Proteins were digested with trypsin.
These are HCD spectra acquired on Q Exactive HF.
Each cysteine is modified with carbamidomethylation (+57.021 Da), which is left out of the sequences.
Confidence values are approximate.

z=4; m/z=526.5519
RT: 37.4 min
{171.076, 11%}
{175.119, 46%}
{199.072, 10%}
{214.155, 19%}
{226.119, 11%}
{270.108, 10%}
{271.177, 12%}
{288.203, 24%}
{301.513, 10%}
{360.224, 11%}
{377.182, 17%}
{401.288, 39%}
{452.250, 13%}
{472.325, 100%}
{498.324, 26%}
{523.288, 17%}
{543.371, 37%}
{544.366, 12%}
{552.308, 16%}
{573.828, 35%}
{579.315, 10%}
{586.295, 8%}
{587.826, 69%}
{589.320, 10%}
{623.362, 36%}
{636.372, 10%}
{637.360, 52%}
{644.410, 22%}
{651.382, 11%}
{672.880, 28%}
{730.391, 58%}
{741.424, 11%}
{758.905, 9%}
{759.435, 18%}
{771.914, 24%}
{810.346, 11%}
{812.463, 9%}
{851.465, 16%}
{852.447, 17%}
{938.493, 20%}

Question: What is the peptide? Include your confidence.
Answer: IRDRHPQVTAVADTAALIR
ID confidence: 99%

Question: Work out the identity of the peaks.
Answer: 175.119 = y1+; 226.119 = PQ internal; 271.177 = y2-NH3+; 288.203 = y2+; 401.288 = y3+; 452.250 = b7++; 472.325 = y4+; 552.308 = b9++; 579.315 = b10-NH3++; 587.826 = b10++; 637.360 = b11++; 644.410 = y6+; 672.880 = b12++; 730.391 = b13++; 741.424 = y7-H2O+; 759.435 = y7+; 771.914 = b14-H2O++; 812.463 = y8-H2O+

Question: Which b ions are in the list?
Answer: b7, b9, b10, b11, b12 and b13.

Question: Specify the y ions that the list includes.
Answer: y1, y2, y3, y4, y6 and y7.

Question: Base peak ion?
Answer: The peak at m/z 472.325 belongs to y4+, i.e. the last 4 residues (ALIR), charge 1+.